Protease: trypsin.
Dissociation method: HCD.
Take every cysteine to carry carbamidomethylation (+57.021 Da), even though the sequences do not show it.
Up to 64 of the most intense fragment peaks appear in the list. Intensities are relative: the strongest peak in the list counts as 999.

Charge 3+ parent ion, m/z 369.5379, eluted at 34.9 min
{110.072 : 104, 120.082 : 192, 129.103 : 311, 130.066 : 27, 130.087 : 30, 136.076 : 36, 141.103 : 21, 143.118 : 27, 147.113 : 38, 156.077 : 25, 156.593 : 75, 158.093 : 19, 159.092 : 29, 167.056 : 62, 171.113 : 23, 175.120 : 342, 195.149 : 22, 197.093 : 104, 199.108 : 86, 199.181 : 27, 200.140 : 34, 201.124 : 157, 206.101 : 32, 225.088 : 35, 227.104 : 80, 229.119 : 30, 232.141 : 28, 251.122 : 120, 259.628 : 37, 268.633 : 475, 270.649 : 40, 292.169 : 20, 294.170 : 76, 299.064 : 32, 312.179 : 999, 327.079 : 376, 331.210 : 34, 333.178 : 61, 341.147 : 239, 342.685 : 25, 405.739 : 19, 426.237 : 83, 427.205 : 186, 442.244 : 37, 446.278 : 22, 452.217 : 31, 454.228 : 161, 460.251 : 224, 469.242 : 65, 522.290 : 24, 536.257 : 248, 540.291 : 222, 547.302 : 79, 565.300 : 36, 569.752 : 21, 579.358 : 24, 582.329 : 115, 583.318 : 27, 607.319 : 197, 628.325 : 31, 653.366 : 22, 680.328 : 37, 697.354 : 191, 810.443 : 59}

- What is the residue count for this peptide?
  9 residues.

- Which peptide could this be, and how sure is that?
  PENLILDHR - 99%

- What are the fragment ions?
  y2 = 312.179, y1 = 175.120, b3 = 341.147, y4 = 540.291, y3 = 427.205, b4 = 454.228, Imm-H = 110.072, a2 = 199.108, a4 = 426.237, b2 = 227.104, y2-H2O = 294.170, y2^2 = 156.593, y4^2 = 270.649, y1-NH3 = 158.093

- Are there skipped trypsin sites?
  None were missed.

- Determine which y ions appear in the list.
  y1, y2, y3 and y4.

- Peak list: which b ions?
  b2, b3 and b4.

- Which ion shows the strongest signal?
  Assignment for m/z 312.179: y2, i.e. the last 2 residues (HR), charge 1+.